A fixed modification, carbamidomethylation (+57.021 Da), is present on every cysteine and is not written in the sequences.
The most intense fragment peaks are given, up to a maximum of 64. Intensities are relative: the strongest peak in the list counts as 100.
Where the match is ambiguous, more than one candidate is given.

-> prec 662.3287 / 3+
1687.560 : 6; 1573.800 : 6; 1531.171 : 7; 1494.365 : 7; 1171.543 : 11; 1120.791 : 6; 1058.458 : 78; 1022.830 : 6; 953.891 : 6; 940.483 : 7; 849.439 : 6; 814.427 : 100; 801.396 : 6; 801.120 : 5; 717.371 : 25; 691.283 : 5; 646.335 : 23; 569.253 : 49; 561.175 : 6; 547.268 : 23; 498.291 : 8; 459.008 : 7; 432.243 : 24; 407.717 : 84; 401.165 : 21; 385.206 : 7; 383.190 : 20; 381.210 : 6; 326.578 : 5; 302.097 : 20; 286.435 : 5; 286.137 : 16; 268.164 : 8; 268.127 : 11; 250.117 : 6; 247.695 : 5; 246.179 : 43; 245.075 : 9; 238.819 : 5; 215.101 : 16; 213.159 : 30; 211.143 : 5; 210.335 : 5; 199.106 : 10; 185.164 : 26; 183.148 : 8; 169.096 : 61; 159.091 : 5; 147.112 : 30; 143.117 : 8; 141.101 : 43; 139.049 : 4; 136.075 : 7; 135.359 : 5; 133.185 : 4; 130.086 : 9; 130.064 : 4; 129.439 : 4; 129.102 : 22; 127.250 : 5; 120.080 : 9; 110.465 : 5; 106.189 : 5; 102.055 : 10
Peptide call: LPTSVNSDEDIPAVDADVK
Est. probability: 99%
PTMs: none | Chemical formula: C84H137N21O34 | Mass error: +0.3 ppm | Explained intensity: 77% | Bonds covered: 10 of 18 | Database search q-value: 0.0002 | Precursor neutral mass: 1983.964 Da | Order not shown by the fragments: L1-P2, T3-V5, N6-D10, A16-D17
Ions assigned: 102.055 immonium E; 129.102 y1-H2O; 130.086 y1-NH3; 141.101 int(PA-CO); 147.112 y1; 169.096 int(PA); 183.148 a2; 199.106 int(PT); 211.143 b2; 215.101 int(VD); 245.075 int(DE); 246.179 y2; 268.127 int(PTS-H2O); 268.164 int(PAV); 286.137 int(PTS); 302.097 int(DAD); 381.210 b4-H2O; 383.190 int(PAVD); 385.206 int(PTSV); 401.165 int(VDAD); 407.717 y8 2+; 432.243 y4; 498.291 b5; 547.268 y5; 569.253 int(PAVDAD); 646.335 y6; 717.371 y7; 814.427 y8; 1058.458 b10; 1171.543 b11

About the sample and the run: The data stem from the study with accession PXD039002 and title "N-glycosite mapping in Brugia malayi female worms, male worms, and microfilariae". Species of origin: Brugia malayi. Digestion protease: trypsin. Recorded with HCD fragmentation (instrument: Q Exactive).